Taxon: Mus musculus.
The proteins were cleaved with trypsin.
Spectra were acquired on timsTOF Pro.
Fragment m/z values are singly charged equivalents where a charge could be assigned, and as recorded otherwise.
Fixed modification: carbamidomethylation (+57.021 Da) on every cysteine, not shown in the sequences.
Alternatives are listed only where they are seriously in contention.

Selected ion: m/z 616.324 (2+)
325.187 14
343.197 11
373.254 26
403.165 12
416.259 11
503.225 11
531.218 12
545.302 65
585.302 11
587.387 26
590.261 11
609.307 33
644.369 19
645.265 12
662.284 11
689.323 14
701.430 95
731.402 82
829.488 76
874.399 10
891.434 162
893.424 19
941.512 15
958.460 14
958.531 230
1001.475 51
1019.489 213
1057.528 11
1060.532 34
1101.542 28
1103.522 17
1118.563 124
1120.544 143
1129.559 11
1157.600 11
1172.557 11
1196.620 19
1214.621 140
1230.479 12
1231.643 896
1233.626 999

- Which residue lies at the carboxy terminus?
  Arginine (R)

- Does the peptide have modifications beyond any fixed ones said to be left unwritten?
  Yes (hydroxyisobutyrylation on K6).

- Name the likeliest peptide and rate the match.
  LCEQNK[hydroxyisobutyryl]VVR
Conf.: 90%
Not ruled out: none found

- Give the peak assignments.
  373.254: y3 | 403.165: b3 | 503.225: a4 | 531.218: b4 | 587.387: y4 | 645.265: b5 | 701.430: y5 | 829.488: y6 | 941.512: y7-NH3 | 958.460: b7 | 958.531: y7 | 1057.528: b8 | 1101.542: y8-NH3 | 1118.563: y8 | 1231.643: precursor

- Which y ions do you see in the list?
  y3, y4, y5, y6, y7 and y8.

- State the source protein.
  Pleckstrin homology domain-containing family A member 6 (Plekha6, Q7TQG1), residues 611 to 619.

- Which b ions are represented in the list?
  b3, b4, b5, b7 and b8.